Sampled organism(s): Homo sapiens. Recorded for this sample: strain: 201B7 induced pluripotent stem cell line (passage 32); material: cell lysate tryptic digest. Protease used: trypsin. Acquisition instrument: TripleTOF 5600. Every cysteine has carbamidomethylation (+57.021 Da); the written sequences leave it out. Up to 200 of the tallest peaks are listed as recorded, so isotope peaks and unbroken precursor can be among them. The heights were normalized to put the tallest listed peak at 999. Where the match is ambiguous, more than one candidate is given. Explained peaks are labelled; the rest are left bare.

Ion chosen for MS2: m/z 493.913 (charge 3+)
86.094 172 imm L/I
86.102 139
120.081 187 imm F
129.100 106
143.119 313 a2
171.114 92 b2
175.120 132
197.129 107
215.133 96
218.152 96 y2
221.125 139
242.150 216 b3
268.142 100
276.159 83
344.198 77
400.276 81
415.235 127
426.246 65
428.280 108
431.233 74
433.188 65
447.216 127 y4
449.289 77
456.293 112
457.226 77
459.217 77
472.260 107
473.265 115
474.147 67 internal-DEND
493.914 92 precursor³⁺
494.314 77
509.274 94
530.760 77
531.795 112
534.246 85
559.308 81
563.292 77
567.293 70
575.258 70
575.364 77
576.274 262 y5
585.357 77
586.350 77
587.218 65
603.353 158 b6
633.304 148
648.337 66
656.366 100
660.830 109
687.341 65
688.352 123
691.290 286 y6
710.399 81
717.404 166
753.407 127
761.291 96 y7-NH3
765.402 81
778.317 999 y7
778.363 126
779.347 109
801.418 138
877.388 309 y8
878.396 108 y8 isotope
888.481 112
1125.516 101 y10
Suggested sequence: GLAITFVSDENDAK [99%]
Formula: C64H102N16O24
Intensity explained: 44%
Backbone bonds with an ion: 9 of 13
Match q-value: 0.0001
Measured neutral mass: 1478.717 Da
Residues the ladder does not order: G1-L2, T5-F6, N11-D12, A13-K14